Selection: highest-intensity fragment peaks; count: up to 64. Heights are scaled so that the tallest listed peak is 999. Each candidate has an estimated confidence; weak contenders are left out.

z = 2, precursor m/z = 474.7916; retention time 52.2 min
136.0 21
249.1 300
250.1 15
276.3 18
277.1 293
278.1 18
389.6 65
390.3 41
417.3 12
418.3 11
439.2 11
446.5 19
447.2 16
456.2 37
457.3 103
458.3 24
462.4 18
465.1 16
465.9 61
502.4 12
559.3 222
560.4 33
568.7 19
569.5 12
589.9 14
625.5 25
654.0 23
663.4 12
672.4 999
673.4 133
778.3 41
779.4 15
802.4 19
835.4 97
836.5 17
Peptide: IYLGLLEK
P(correct): 0.99
Other candidates: -
PTMs: none
Theoretical neutral mass: 947.5692 Da
Error: -0.5 ppm
Share of listed intensity explained: 76%
Backbone bonds with an ion: 6 of 7
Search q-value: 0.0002
Observed mass: 947.569 Da
Residues the ladder does not order: L6-E7
Peak assignments: y5 559.3; y6 672.4; y7 835.4; b2 277.1; b3 390.3; b4 447.2; b5 560.4; b7 802.4; a2 249.1; prec-H2O++ 465.9; immonium Y 136.0; y7 13C 836.5

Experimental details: Experimental condition: run type: fraction series; organism: Methanosaeta and Candidatus Velamenicoccus archaeovorus (enrichment culture); material: cells; medium: methanogenic medium with limonene as carbon source; extract: 10 000 S pellet (10kS cells); fraction: gel slice 02. enzyme=trypsin. Instrument: LTQ Orbitrap Velos, CID. Fragment tolerance: 0.5 m/z.